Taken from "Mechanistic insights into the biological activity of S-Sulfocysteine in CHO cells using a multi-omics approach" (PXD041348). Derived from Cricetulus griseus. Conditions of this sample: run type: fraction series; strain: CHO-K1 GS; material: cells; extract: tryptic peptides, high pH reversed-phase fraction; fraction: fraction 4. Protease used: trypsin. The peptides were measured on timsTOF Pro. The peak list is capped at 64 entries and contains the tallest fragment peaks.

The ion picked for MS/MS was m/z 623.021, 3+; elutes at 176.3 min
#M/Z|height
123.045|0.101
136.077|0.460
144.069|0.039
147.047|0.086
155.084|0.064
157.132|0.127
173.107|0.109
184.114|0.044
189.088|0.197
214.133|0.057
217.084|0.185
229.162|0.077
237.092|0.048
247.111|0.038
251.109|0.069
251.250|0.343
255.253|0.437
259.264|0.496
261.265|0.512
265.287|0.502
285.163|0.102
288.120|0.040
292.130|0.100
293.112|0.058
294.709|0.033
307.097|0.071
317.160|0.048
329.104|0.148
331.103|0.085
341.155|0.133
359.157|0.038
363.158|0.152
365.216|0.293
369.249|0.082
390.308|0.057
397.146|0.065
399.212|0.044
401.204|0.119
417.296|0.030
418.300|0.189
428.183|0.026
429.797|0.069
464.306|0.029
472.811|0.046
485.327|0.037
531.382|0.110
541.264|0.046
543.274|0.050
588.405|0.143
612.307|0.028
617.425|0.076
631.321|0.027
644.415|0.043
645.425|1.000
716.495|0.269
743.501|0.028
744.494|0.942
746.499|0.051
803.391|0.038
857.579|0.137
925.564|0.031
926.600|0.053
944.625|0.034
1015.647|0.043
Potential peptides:
1) [TMTpro]-ILGGVISAISEAAAQY: 99%
Formula: C78[13C]7H140N18[15N]2O26 | Monoisotopic mass: 1866.0423 Da | Intensity explained: 41% | Specificity: one end was not made by the enzyme | Order not fixed by the main ion series: S7-A8, I9-Y16
Assigned peaks:
136.08  imm. Y
288.12  SEA internal
292.13  y2-H2O
293.11  y2-NH3
359.16  SEAA internal
390.31  a1
401.20  AISE internal
418.30  b1
531.38  b2
588.41  b3
645.43  b4
716.50  a5
744.49  b5
857.58  b6
926.60  b7-H2O
1015.65  b8